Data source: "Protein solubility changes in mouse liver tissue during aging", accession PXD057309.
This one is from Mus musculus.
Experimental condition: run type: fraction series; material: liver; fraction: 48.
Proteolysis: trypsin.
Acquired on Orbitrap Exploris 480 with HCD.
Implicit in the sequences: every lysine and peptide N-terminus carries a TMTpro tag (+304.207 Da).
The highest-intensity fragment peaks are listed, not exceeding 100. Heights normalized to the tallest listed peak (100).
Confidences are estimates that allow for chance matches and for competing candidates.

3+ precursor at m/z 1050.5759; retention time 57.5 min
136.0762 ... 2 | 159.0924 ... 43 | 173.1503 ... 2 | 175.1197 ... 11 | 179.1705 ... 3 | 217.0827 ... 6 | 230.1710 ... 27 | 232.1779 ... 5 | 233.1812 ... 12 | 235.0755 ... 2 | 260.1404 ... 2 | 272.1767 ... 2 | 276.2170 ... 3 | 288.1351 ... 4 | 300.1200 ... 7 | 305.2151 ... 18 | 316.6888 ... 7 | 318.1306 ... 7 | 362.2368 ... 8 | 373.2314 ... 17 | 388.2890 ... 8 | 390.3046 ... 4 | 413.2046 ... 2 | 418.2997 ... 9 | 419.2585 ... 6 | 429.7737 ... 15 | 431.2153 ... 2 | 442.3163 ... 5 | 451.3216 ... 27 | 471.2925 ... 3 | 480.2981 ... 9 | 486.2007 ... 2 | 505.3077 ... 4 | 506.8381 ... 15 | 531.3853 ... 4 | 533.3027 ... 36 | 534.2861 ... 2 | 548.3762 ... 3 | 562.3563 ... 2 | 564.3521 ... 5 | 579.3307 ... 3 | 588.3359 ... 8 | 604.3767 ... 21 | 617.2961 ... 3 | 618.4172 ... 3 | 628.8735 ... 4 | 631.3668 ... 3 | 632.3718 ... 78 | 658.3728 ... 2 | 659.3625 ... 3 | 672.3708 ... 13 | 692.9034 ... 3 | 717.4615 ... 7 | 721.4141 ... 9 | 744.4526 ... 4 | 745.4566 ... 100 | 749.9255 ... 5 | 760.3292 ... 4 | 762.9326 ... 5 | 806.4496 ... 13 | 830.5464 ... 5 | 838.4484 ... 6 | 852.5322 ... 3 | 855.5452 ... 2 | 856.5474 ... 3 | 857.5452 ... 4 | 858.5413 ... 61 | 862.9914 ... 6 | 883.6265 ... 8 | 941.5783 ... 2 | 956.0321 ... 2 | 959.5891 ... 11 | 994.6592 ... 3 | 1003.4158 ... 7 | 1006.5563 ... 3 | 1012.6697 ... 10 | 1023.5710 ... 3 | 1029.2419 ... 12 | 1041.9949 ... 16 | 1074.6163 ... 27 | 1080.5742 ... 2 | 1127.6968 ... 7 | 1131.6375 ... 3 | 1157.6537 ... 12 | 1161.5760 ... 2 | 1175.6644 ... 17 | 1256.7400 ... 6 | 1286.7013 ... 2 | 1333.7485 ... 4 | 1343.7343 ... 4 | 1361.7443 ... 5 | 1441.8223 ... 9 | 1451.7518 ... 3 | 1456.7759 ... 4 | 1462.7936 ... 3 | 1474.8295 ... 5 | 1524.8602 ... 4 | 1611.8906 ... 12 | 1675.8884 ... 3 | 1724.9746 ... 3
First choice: GGNVLITDTWISM[+15.9949]GQEDEKK
Match confidence: 99%
Modified residues: oxidation on M13 | Chemical formula: C119[13C]21H228N28[15N]6O44S | Calculated mass: 3148.6896 Da | Precursor mass error: +5.2 ppm | Share of listed intensity explained: 71% | Backbone bonds with an ion: 18 of 19 | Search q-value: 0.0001 | Protein match: Ornithine transcarbamylase, mitochondrial (Otc, P11725) | Protein's organism: Mus musculus | Measured neutral mass: 3148.706 Da | Order taken from the database: S12-M13
Matched peaks: 745.4566 -> b5+; 632.3718 -> b4+; 858.5413 -> b6+; 159.0924 -> imm(W); 533.3027 -> b3+; 1074.6163 -> b8+; 451.3216 -> y1+; 604.3767 -> a4+; 305.2151 -> whole tag; 1175.6644 -> b9+; 506.8381 -> y3++; 806.4496 -> y9-CH4SO++; 1611.8906 -> y9-CH4SO+; 1029.2419 -> precursor-CH4SO+++; 1157.6537 -> b9-H2O+; 959.5891 -> b7+; 1012.6697 -> y3+; 721.4141 -> y7++; 1441.8223 -> y7+; 883.6265 -> y2+; 362.2368 -> b1+; 300.1200 -> int. TDT-H2O; 1127.6968 -> y4+; 717.4615 -> a5+; 318.1306 -> int. TDT; 1256.7400 -> y5+; 419.2585 -> b2+; 217.0827 -> int. TD; 838.4484 -> y9++; 1474.8295 -> b11+; 564.3521 -> y4++; 1361.7443 -> b10+; 442.3163 -> y2++; 830.5464 -> a6+; 1524.8602 -> y8-CH4SO+; 505.3077 -> a3+; 1333.7485 -> a10+; 288.1351 -> int. TW; 628.8735 -> y5++; 1343.7343 -> b10-H2O+; 1675.8884 -> y9+; 1724.9746 -> y10-CH4SO+; 692.9034 -> y6++; 994.6592 -> y3-H2O+; 941.5783 -> b7-H2O+; 260.1404 -> int. TW-CO; 562.3563 -> int. EK; 235.0755 -> int. SM[+15.9949]; 431.2153 -> int. ITDT